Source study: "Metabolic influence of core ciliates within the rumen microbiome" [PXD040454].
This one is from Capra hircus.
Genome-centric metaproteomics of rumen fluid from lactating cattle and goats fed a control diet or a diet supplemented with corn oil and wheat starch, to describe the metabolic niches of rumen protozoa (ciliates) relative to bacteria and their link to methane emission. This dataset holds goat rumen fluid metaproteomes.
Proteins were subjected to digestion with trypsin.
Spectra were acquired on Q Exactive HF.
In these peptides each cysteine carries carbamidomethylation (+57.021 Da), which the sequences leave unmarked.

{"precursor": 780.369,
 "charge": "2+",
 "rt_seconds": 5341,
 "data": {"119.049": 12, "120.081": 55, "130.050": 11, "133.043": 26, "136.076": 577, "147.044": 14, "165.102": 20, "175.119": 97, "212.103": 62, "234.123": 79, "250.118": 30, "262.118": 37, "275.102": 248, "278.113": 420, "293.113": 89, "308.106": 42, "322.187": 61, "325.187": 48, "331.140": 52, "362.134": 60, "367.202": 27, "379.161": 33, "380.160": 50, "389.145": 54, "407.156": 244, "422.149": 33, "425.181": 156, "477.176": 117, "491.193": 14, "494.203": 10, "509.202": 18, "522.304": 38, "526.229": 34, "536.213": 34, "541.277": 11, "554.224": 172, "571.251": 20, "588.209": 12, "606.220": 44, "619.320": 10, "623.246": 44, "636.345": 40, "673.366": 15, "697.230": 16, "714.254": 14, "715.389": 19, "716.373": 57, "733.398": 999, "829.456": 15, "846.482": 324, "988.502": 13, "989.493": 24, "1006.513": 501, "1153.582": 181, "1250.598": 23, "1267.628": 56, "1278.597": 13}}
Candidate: [Acetyl]-SYNFCLPNLSFR - firm, 99%
Mods: acetylation on the N-terminus
Chemical formula: C71H102N18O20S
Calculated monoisotopic mass: 1558.7238 Da
Share of listed intensity explained: 91%
Backbone bonds with an ion: 10 of 11
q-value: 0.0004
Observed mass: 1558.723 Da
Explained peaks:
Imm-F	120.081
b1	130.050
Imm-C(cam)	133.043
Imm-Y	136.076
y1	175.119
internal PN	212.103
internal NF-28	234.123
internal YN-28	250.118
internal NF	262.118
b2-18	275.102
internal YN	278.113
b2	293.113
internal FC	308.106
y2	322.187
internal LPN	325.187
y6^2	367.202
a3	379.161
b3-18	389.145
b3	407.156
internal NFC	422.149
internal YNF	425.181
y4	522.304
a4	526.229
b4-18	536.213
b4	554.224
y5-17	619.320
y5	636.345
b5-17	697.230
b5	714.254
y6-18	715.389
y6-17	716.373
y6	733.398
y7-17	829.456
y7	846.482
y8-18	988.502
y8-17	989.493
y8	1006.513
y9	1153.582
y10-17	1250.598
y10	1267.628